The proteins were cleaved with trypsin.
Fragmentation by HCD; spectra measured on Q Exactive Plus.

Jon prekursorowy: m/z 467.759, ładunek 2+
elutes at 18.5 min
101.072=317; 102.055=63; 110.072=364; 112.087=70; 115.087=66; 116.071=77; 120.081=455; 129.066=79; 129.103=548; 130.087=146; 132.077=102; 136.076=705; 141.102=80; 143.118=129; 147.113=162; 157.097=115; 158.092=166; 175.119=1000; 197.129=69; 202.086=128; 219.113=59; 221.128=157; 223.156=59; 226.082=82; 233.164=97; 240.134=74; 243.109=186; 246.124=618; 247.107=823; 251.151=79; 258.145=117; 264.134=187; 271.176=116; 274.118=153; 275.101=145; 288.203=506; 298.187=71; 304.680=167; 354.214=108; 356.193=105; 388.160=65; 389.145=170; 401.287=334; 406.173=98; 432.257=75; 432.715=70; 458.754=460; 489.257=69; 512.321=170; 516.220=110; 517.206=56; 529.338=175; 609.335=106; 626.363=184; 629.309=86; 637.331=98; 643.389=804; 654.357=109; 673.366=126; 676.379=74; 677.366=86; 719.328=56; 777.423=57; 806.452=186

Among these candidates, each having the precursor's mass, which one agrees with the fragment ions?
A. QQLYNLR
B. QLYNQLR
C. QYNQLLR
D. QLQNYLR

It is C, QYNQLLR.

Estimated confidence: secure, 99%
Identified fragments: a1 at 101.072; R-NH3 immonium at 112.087; Y immonium at 136.076; y1-NH3 at 158.092; y1 at 175.119; internal-NQ at 243.109; a2 at 264.134; y2-NH3 at 271.176; b2-H2O at 274.118; b2-NH3 at 275.101; y2 at 288.203; internal-NQL at 356.193; b3-H2O at 388.160; b3-NH3 at 389.145; y3 at 401.287; b3 at 406.173; precursor-H2O^2+ at 458.754; y4-NH3 at 512.321; b4-H2O at 516.220; b4-NH3 at 517.206; y5-NH3 at 626.363; b5-H2O at 629.309; y5 at 643.389; y6 at 806.452